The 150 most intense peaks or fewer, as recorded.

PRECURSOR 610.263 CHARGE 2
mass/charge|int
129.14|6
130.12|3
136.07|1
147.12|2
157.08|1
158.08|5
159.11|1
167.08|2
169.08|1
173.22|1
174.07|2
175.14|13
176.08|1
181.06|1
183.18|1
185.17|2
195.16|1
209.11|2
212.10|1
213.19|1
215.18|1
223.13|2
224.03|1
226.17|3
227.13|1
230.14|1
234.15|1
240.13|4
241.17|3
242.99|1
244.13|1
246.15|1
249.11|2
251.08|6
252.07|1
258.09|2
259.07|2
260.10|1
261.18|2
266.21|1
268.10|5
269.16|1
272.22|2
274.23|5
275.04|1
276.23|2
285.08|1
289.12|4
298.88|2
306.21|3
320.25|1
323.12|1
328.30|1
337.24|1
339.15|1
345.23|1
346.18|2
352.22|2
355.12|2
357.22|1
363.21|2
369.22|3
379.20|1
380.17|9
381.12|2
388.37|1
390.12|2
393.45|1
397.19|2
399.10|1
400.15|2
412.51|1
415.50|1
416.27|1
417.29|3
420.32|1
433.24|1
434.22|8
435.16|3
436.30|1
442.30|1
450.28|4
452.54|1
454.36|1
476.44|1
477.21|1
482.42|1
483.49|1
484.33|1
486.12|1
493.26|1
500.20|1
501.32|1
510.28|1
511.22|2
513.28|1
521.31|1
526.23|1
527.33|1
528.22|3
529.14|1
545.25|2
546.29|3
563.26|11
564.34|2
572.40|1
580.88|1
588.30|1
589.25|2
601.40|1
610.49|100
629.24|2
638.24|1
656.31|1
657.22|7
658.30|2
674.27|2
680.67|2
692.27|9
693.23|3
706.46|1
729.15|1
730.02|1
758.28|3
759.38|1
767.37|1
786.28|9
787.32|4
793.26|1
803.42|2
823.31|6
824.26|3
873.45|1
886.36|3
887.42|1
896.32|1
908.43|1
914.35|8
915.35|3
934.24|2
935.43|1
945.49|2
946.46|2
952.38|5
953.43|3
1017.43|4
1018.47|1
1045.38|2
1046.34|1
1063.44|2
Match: (-17.03)-QREMEEQMR (prob. 99%)
Modified residues: ammonia loss on the N-terminus | Calculated mass: 1218.5121 Da | Cleavages seen: 7 of 8 | Species: Mus musculus | Measured neutral mass: 1218.511 Da | Order not shown by the fragments: Q1-R2
Fragment ions: y1 (175.14); y2 (306.21); y3 (434.22); y4 (563.26); y5 (692.27); y6 (823.31); y7 (952.38); b2 (268.10); b3 (397.19); b4 (528.22); b5 (657.22); b6 (786.28); b7 (914.35); b8 (1045.38); y1-H2O (157.08); y1-NH3 (158.08); y2-NH3 (289.12); b2-NH3 (251.08); b3-H2O (379.20); b3-NH3 (380.17); b4-NH3 (511.22); b7-H2O (896.32); a2 (240.13); a3 (369.22); p-H2O^2 (601.40); b3-NH3 M+1 (381.12); y3 M+1 (435.16); b4 M+1 (529.14); y4 M+1 (564.34); b5 M+1 (658.30); y5 M+1 (693.23); b6 M+1 (787.32); y6 M+1 (824.26); b7 M+1 (915.35); y7 M+1 (953.43); b8 M+1 (1046.34)

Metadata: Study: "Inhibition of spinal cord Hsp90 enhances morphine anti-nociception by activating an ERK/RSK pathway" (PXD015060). The biological source of the sample is Mus musculus. Sample conditions: material: spinal cord lysate; extract: SDS-PAGE gel slice, in-gel trypsin digest. Acquisition instrument: Orbitrap Fusion Lumos. Fragment tolerance: 0.5 m/z.